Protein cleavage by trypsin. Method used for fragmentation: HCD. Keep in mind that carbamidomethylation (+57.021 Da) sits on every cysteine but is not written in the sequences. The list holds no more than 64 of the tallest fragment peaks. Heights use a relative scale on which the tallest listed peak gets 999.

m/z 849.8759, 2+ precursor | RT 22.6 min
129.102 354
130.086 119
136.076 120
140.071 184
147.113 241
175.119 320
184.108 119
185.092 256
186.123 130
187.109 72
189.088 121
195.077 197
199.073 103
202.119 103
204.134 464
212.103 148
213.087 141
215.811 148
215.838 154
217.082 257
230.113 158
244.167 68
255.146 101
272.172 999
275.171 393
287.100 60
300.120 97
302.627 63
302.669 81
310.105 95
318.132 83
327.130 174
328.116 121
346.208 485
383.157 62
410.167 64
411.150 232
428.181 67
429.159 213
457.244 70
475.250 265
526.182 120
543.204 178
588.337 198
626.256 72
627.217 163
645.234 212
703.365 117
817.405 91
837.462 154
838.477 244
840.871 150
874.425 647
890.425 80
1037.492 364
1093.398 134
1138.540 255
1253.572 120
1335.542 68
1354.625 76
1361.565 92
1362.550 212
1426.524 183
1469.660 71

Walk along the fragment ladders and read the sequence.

At charge 2+, a precursor m/z of 849.8759 gives a neutral mass of 1697.737 Da.

Here is the y series, read from the C-terminus and starting from water plus a proton (19.018):
y1 147.113: +128.095 = K
y2 204.134: +57.021 = G
y3 275.171: +71.037 = A
y4 346.208: +71.037 = A
y5 475.250: +129.042 = E
y6 588.337: +113.087 = L/I
y7 703.365: +115.028 = D
y8 817.405: +114.040 = N
y9 874.425: +57.020 = G
y10 1037.492: +163.067 = Y
y11 1138.540: +101.048 = T
y12 1253.572: +115.032 = D
y13 1354.625: +101.053 = T
y14 1469.660: +115.035 = D
MH+ exceeds the last y ion by 229.08, corresponding to possibly D + N

Combined: [229.08 Da]DTDTYGNDLEAAGK. These steps give only the mass of each gap. L is written for L/I.

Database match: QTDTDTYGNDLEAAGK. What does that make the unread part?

- QT: calculated 229.106, observed 229.08
Peptide mass: 1697.738 Da (calculated).

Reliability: 99%
Annotation: 147.113 y1 +K; 204.134 y2 +G; 275.171 y3 +A; 346.208 y4 +A; 475.250 y5 +E; 588.337 y6 +L; 703.365 y7 +D; 817.405 y8 +N; 874.425 y9 +G; 1037.492 y10 +Y; 1138.540 y11 +T; 1253.572 y12 +D; 1354.625 y13 +T; 1469.660 y14 +D; 230.113 b2 +QT; 129.102 y1-H2O; 130.086 y1-NH3; 186.123 y2-H2O; 187.109 y2-NH3; 457.244 y5-H2O; 212.103 b2-H2O; 213.087 b2-NH3; 327.130 b3-H2O; 328.116 b3-NH3; 428.181 b4-H2O; 429.159 b4-NH3; 543.204 b5-H2O; 645.234 b6-NH3; 1093.398 b10-H2O; 1335.542 b12-H2O; 202.119 a2; 840.871 precursor-H2O^2+; 189.088 int. TD-CO; 199.073 int. TD-H2O; 217.082 int. TD; 287.100 int. GND; 300.120 int. TDT-H2O; 318.132 int. TDT; 136.076 Y immonium